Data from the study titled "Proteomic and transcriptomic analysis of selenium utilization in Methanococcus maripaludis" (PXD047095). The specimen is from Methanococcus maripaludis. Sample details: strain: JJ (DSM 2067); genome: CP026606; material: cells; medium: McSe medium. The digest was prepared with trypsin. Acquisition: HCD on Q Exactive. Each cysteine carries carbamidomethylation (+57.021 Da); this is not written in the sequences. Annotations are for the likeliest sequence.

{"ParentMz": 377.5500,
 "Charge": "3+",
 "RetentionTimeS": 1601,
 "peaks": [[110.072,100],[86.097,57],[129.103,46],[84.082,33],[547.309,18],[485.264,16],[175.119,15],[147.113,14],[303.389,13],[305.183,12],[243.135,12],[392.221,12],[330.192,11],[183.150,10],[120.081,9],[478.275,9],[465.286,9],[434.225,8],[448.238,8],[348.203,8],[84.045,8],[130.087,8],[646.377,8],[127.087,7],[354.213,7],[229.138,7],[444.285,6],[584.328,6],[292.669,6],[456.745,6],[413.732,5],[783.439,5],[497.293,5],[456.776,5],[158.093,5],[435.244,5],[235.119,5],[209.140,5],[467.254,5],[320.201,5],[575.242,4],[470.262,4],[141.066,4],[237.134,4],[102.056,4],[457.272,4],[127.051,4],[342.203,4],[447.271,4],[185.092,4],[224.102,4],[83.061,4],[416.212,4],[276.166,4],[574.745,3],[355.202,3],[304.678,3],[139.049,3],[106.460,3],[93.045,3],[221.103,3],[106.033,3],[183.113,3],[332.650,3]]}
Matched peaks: y1 147.113, y3 305.183, y4 434.225, y5 547.309, y6 646.377, y7 783.439, y7^2+ 392.221, y9^2+ 497.293, b2 235.119, b3 348.203, b4 485.264, b4^2+ 243.135, b5 584.328, b5^2+ 292.669, b7^2+ 413.732, y1-H2O 129.103, y1-NH3 130.087, y4-H2O 416.212, b3-H2O 330.192, b4-H2O 467.254, int HV-CO 209.140, int HV 237.134, int VLE 342.203, int PIHV 447.271, immonium E-H2O 84.045, immonium K-NH3 84.082, immonium L/I 86.097, immonium E 102.056, immonium H 110.072
Sequence: HPIHVLESAK
How sure: low
Lower-ranked matches: HPIHVIESAK - low
Mass alone cannot separate the I and L versions.
Measured neutral mass: 1129.628 Da